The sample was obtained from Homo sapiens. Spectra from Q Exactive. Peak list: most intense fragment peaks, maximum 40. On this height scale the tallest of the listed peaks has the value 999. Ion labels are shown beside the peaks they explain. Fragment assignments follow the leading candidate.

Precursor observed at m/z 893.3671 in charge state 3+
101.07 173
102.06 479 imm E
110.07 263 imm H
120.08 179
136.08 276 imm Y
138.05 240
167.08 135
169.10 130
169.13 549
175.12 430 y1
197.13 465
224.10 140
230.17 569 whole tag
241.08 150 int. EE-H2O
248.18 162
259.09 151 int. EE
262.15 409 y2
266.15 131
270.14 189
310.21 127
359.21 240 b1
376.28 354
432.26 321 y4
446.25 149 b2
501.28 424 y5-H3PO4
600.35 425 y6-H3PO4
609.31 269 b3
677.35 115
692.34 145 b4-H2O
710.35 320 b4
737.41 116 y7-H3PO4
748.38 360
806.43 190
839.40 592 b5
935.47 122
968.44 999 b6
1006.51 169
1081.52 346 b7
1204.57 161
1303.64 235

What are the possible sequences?
[TMT6plex]-ESYTEEIVS[Phospho]EAES[Phospho]HVS[Phospho]GISR
Confidence: 98%
Other contenders: none